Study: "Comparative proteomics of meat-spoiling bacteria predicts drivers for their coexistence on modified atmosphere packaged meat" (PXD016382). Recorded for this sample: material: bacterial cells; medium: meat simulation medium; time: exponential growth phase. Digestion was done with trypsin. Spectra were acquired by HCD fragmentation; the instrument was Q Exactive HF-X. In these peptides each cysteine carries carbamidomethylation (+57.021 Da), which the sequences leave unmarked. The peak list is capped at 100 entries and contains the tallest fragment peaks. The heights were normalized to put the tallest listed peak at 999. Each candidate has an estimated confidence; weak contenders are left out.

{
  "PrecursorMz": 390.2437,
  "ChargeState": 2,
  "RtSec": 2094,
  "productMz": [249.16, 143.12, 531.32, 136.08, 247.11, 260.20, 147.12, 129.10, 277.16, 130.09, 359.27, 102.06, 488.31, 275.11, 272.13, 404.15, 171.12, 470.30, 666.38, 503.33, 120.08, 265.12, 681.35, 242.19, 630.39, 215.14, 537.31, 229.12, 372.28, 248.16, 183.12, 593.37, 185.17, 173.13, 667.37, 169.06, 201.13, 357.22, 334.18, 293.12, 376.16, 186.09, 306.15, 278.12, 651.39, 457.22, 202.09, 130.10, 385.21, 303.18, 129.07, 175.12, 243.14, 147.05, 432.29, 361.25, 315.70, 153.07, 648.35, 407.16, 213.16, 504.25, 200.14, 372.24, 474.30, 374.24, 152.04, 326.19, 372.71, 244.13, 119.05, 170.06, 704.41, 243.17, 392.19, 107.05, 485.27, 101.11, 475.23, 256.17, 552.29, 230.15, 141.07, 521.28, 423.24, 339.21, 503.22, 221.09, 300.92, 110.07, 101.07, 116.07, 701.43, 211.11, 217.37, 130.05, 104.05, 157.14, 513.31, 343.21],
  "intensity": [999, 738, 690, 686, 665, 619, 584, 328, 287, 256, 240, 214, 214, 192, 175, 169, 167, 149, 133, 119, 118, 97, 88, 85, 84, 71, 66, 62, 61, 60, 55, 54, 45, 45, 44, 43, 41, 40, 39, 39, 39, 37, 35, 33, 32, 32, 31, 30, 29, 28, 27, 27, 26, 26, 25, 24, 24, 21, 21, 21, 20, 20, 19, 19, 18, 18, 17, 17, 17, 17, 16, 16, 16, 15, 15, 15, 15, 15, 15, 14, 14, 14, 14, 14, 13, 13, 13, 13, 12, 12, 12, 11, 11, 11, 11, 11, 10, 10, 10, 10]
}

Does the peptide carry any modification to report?
Modifications to report: none.

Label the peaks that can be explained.
147.12 is y1 +K; 248.16 is y2 +T; 361.25 is y3 +L; 432.29 is y4 +A; 503.33 is y5 +A; 277.16 is b2 +IY; 129.10 is y1-18; 130.09 is y1-17; 230.15 is y2-18; 249.16 is a2; 256.17 is int(AAL); 306.15 is int(YAA); 357.22 is int(AALT); 101.11 is Imm-K; 136.08 is Imm-Y

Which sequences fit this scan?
{"IYAALTK": 0.99}

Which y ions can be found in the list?
y1, y2, y3, y4 and y5.

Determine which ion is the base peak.
It is a2 at m/z 249.16: the first 2 residues (IY), charge 1+, minus CO.

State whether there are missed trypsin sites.
None present.